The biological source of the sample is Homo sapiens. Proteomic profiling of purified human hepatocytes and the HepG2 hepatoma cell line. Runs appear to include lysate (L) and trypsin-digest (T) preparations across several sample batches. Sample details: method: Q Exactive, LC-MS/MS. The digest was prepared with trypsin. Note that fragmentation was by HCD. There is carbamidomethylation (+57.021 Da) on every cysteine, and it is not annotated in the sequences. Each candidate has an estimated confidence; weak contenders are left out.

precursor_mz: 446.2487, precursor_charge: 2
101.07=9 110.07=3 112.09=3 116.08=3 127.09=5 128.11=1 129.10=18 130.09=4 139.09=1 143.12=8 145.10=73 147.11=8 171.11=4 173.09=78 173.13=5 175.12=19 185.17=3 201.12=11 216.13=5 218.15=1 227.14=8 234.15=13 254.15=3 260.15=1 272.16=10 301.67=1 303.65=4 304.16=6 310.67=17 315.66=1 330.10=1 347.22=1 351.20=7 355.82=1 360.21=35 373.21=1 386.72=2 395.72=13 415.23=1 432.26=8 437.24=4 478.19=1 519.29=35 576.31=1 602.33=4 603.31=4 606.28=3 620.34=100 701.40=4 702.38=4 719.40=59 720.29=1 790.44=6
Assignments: imm. R-NH3 = 112.09, internal-AV-CO = 143.12, a2 = 145.10, internal-AV = 171.11, b2 = 173.09, internal-VT-CO = 173.13, y1 = 175.12, internal-VT = 201.12, internal-SK = 216.13, b3-H2O = 254.15, y4(2+) = 260.15, b3 = 272.16, y5-H2O(2+) = 301.67, y2 = 304.16, y5(2+) = 310.67, y6-H2O(2+) = 351.20, y6(2+) = 360.21, b4 = 373.21, y7-H2O(2+) = 386.72, y7(2+) = 395.72, y3-NH3 = 415.23, y3 = 432.26, precursor-H2O(2+) = 437.24, y4 = 519.29, y5-H2O = 602.33, y5-NH3 = 603.31, y5 = 620.34, y6-H2O = 701.40, y6-NH3 = 702.38, y6 = 719.40, y7 = 790.44
Best hit: TAVTSKER
Posterior probability: 99%
Elemental formula: C36H66N12O14
Neutral mass: 890.483 Da
Residues whose order the peaks leave open: none